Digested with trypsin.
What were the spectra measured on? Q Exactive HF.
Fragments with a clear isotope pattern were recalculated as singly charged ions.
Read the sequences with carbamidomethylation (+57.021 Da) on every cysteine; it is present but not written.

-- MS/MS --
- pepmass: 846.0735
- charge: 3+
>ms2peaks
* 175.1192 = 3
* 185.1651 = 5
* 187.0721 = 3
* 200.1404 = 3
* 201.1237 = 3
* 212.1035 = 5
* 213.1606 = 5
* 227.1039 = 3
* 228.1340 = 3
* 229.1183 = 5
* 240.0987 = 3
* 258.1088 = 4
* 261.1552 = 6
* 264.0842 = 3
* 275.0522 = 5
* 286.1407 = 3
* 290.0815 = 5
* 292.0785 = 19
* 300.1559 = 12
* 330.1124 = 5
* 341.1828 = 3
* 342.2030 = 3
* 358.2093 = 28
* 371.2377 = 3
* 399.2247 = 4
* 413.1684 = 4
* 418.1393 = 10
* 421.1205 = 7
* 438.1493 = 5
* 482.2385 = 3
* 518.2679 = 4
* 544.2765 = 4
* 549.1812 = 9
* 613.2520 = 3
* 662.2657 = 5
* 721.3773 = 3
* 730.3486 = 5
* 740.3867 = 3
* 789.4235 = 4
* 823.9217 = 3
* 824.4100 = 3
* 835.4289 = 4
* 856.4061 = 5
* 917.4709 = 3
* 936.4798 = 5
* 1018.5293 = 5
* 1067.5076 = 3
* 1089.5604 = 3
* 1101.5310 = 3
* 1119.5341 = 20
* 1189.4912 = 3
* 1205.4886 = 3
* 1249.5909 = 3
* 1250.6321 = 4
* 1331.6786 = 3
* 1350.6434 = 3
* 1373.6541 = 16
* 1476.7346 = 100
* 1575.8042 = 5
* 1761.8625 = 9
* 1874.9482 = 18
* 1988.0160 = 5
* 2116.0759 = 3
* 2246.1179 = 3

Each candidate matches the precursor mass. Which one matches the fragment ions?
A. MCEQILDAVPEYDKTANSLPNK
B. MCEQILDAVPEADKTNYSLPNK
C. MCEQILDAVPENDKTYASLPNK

B, which is MCEQILDAVPEADKTNYSLPNK.

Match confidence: 99%
Fragment annotation:
187.0721,int(DA)
201.1237,int(SL)
212.1035,int(PN)
227.1039,int(PE)
229.1183,int(LD)
240.0987,int(EQ-H2O)
258.1088,int(EQ)
261.1552,y2
264.0842,a2
286.1407,int(DAV)
290.0815,int(CE)
292.0785,b2
300.1559,int(LDA)
341.1828,y3-NH3
342.2030,int(ILD)
358.2093,y3
399.2247,int(LDAV)
413.1684,int(PEAD)
418.1393,int(CEQ)
421.1205,b3
549.1812,b4
662.2657,b5
721.3773,y6
730.3486,y13-NH3²⁺
823.9217,y15²⁺
835.4289,y7
936.4798,y8
1250.6321,y11
1476.7346,y13
1575.8042,y14
1761.8625,y16
1874.9482,y17
1988.0160,y18
2116.0759,y19